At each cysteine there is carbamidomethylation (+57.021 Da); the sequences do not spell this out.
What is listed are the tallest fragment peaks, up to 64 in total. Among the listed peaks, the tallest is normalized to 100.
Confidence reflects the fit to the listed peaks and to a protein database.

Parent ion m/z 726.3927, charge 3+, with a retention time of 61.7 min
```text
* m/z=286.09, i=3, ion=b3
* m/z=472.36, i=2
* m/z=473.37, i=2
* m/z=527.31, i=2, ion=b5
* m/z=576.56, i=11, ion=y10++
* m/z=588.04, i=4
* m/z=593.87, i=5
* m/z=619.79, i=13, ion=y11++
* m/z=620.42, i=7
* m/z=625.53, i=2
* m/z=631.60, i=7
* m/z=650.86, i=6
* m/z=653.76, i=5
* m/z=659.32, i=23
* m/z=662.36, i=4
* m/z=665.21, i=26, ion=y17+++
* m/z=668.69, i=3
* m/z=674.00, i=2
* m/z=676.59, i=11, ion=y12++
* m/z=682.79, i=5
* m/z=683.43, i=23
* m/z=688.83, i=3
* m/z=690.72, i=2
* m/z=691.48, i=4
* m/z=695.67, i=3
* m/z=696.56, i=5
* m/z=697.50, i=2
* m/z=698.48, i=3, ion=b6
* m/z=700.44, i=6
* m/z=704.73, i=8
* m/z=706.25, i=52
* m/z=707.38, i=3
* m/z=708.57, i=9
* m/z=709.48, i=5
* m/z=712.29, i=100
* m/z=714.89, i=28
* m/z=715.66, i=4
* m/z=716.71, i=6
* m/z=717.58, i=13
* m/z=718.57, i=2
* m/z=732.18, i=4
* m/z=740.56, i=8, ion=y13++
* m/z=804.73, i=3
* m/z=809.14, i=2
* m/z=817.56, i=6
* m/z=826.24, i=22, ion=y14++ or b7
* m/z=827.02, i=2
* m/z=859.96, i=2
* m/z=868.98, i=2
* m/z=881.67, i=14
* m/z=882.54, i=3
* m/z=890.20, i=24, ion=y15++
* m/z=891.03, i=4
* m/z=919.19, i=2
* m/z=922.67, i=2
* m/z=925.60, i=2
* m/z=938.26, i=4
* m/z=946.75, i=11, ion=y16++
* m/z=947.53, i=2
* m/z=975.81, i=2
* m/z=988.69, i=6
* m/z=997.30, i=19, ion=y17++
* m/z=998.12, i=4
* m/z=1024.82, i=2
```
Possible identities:
#1 LATLQK(+43.01)QLSPTAEERYGTK, 0.90
Mods: carbamylation on K6; Elemental formula: C94H157N27O32; Calculated mass: 2176.1488 Da; Error: +3.4 ppm; Cleavages seen: 8 of 18; Order not fixed by the main ion series: L1-A2, P10-K19

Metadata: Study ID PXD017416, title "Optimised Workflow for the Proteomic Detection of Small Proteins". The analysed material came from Bacillus subtilis subsp. subtilis str. 168. The sample: strain: 168 trp+; material: cells; extract: Lys-C digest; method: LTQ Orbitrap Elite, CID. Fragmentation technique: CID. Fragments were measured at unit resolution, so match them within 0.5 m/z.